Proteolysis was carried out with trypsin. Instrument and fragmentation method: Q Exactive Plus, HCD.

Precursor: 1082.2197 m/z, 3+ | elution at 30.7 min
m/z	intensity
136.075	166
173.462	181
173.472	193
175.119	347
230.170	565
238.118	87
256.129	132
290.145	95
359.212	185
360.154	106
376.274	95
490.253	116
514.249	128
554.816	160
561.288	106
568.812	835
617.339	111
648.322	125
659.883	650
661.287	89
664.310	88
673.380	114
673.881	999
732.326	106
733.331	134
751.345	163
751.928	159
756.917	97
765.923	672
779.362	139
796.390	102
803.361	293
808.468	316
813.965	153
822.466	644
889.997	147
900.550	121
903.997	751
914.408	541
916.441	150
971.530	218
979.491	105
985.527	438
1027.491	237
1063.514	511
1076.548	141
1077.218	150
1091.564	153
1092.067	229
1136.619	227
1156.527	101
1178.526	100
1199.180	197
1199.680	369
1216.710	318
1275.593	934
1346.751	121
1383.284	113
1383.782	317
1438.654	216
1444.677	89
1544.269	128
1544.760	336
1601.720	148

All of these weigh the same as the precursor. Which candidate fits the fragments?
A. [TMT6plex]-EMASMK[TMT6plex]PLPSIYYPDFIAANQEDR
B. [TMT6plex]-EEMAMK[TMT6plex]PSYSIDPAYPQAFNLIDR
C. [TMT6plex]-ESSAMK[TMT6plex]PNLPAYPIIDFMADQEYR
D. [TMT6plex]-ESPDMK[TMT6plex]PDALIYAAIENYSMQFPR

A

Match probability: 0.99
Matched peaks: 136.075 Y immonium, 175.119 y1, 230.170 tag ion, 290.145 y2, 359.212 b1, 360.154 int(PDF), 490.253 b2, 561.288 b3, 568.812 b6^2+, 617.339 b7^2+, 648.322 b4, 661.287 y5, 673.881 b8^2+, 732.326 y6, 756.917 b10-18^2+, 765.923 b10^2+, 779.362 b5, 803.361 y7, 822.466 b11^2+, 903.997 b12^2+, 916.441 y8, 985.527 b13^2+, 1063.514 y9, 1076.548 precursor-17^3+, 1091.564 b15^2+, 1092.067 b15^2+ isotope, 1136.619 b6, 1275.593 y11, 1346.751 b8, 1438.654 y12, 1601.720 y13